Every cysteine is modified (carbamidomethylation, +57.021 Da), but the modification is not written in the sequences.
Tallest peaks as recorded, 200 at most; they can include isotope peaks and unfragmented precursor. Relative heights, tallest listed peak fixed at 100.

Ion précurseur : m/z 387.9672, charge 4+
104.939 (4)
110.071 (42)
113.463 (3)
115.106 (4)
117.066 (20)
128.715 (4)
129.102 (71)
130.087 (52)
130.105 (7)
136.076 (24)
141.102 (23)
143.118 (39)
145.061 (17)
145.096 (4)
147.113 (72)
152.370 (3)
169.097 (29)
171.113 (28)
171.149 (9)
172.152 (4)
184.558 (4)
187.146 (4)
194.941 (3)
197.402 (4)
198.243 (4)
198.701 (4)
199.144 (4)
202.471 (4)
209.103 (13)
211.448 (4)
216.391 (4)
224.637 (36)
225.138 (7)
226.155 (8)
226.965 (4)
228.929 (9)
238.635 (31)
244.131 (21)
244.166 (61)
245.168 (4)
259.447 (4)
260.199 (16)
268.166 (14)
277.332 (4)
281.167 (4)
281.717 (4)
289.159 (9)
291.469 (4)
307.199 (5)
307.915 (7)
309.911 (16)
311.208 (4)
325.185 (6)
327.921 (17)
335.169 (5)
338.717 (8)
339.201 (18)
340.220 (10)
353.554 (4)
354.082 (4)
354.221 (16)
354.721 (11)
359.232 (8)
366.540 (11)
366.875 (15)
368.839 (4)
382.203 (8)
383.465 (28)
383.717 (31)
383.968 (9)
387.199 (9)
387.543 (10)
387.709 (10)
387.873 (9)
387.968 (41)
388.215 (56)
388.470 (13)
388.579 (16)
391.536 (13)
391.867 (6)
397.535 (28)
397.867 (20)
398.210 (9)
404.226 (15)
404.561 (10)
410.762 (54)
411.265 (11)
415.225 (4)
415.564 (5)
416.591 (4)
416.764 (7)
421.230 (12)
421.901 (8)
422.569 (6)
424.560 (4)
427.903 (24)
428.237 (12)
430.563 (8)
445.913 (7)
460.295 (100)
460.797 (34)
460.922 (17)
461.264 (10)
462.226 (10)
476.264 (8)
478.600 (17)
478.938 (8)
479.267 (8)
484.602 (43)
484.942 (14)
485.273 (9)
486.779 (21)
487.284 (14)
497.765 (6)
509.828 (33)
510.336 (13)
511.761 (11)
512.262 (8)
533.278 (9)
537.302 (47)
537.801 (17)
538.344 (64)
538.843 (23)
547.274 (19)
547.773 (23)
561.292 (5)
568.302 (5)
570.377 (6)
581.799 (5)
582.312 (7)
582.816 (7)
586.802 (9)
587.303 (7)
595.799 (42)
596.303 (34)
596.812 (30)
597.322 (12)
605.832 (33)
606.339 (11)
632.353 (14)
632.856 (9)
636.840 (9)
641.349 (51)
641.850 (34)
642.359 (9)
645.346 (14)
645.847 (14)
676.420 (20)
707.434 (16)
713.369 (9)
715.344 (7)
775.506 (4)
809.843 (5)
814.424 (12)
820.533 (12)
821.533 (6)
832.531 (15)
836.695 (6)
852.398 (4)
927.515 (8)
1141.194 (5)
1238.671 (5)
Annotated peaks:
y1 147.11
y2 260.20
y4++ 244.17
y8++ 486.78
y9++ 537.30
y10++ 605.83
y10+++ 404.23
y11++ 641.35
y11+++ 427.90
y12+++ 460.92
y13+++ 484.60
b2 169.10
b3 268.17
b4 339.20
b5 476.26
b5++ 238.64
b6++ 289.16
b11++ 595.80
b11+++ 397.54
b12+++ 430.56
y1-H2O 129.10
y1-NH3 130.09
y10-NH3++ 597.32
a2 141.10
a4 311.21
precursor-H2O++++ 383.47
precursor++++ 387.97
internal AV-CO 143.12
internal AV 171.11
internal AH 209.10
imm H 110.07
y1-H2O isotope 130.11
precursor-H2O++++ isotope 383.72
precursor-H2O++++ 2nd isotope 383.97
precursor++++ isotope 388.22
precursor++++ 2nd isotope 388.47
b11+++ isotope 397.87
y10+++ isotope 404.56
y11+++ isotope 428.24
y8++ isotope 487.28
y9++ isotope 537.80
b11++ isotope 596.30
y10++ isotope 606.34
y11++ isotope 641.85
Ranked matches:
1. PAVAHTAEREQVIK (high)
Modified residues: none; Chemical formula: C67H113N21O21; Monoisotopic mass: 1547.8420 Da; Precursor error: -1.5 ppm; Share of listed intensity explained: 48%; Bond coverage: 10 of 13; Protein match: Stonin-2 (STON2, Q8WXE9); Protein's organism: Homo sapiens

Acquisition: Origin (species): Homo sapiens. For digestion, trypsin was used. Ion dissociation was performed by HCD.